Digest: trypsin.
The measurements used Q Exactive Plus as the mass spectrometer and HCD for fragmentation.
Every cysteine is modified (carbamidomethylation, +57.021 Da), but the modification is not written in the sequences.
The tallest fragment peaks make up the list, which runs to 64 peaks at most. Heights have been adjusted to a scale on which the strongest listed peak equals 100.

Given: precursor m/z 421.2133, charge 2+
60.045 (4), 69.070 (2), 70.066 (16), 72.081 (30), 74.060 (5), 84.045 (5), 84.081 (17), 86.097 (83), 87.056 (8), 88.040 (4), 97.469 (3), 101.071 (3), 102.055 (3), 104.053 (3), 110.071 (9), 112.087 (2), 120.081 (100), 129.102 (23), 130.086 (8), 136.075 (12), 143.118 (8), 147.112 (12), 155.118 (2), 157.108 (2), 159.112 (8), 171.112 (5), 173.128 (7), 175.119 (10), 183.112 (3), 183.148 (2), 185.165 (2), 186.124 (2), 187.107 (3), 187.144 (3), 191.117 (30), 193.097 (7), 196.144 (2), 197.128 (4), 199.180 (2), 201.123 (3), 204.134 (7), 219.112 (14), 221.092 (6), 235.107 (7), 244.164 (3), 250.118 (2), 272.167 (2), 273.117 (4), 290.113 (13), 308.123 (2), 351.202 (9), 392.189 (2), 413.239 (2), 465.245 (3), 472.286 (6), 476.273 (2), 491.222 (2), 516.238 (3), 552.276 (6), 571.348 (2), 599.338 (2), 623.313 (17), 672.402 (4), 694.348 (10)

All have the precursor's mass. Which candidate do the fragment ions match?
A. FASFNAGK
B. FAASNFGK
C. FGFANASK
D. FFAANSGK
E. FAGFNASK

Option B: FAASNFGK. Tally of matched b and y ions: 5 for A, 9 for B, 2 for C, 3 for D and 4 for E.

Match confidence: confident, 99%
Marked peaks: 60.045 [Imm-S], 84.081 [Imm-K-NH3], 87.056 [Imm-N], 120.081 [Imm-F], 129.102 [y1-H2O], 130.086 [y1-NH3], 147.112 [y1], 186.124 [y2-H2O], 187.107 [y2-NH3], 191.117 [a2], 204.134 [y2], 219.112 [b2], 273.117 [int(ASN)], 351.202 [y3], 465.245 [y4], 491.222 [b5], 552.276 [y5], 623.313 [y6], 694.348 [y7]